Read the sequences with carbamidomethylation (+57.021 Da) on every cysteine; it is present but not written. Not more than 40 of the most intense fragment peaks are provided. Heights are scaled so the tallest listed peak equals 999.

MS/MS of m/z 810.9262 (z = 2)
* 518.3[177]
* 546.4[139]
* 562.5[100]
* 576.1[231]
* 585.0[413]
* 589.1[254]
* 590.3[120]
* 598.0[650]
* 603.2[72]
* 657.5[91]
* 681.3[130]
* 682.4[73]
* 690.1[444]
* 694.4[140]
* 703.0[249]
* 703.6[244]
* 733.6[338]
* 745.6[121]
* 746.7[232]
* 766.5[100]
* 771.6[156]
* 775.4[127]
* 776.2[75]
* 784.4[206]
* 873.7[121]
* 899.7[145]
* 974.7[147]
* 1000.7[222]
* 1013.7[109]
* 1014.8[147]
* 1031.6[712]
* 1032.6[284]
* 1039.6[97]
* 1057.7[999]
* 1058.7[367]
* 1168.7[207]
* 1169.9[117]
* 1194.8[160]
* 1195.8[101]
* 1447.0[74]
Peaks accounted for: y6 at 745.6; y7 +Q at 873.7; y8 +T at 974.7; y9 +G at 1031.6; y10 +H at 1168.7; y10²⁺ at 585.0; y12²⁺ +PL at 690.1; y13²⁺ +S at 733.6; b10²⁺ at 546.4; b11²⁺ +I at 603.2; b13 +NK at 1447.0; y9-H2O at 1013.7; y10-H2O²⁺ at 576.1; a5 at 562.5; y9 iso1 at 1032.6; y10 iso1 at 1169.9
Best hit: (+26)-ESPLHGTQNTINKR (low, 45%); or another sequence or form (low, 55%)

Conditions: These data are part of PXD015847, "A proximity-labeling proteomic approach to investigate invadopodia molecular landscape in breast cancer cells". The sample was taken from Homo sapiens. BioID proximity biotinylation was used to map the in-cell neighbours of the invadopodia protein Tks5 in MDA-MB-231 breast cancer cells seeded on gelatin. Biotinylated proteins captured from cells expressing full-length Tks5-BirA*, PX-domain-deleted Tks5-BirA* (short form, not localized to invadopodia) or BirA* alone were compared by label-free quantification, with biological duplicates each injected three times. The sample: strain: MDA-MB-231; material: cells; extract: avidin pulldown of biotinylated proteins. For digestion, trypsin was used. These spectra were measured on LTQ Orbitrap Velos. Low-resolution MS/MS; allow 0.5 m/z on fragment masses.